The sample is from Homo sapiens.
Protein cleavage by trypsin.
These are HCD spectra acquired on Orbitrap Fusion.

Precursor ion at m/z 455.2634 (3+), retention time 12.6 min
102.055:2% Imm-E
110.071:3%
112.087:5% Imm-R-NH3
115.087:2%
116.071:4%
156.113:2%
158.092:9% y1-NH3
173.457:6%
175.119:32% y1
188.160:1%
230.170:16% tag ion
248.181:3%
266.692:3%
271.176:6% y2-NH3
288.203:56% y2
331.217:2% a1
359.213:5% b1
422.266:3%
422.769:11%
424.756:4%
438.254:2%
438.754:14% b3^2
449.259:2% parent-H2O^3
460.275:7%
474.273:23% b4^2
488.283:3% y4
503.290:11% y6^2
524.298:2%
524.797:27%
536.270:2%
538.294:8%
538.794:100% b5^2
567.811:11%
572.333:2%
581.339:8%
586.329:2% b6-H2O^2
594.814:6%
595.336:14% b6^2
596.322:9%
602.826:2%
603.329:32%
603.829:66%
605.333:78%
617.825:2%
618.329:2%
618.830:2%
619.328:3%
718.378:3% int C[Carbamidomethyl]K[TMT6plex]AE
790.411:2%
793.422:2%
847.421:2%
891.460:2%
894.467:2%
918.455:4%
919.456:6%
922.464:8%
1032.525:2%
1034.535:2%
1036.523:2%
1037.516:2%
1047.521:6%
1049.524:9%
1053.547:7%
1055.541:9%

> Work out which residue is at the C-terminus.
Arginine [R].

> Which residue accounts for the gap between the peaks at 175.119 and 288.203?
The two peaks differ by 113.084; this matches leucine or isoleucine (L/I), residue mass 113.084.

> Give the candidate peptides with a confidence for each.
[TMT6plex]-EC[Carbamidomethyl]K[TMT6plex]AELR
Certainty: 95%

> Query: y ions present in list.
y1, y2, y4 and y6.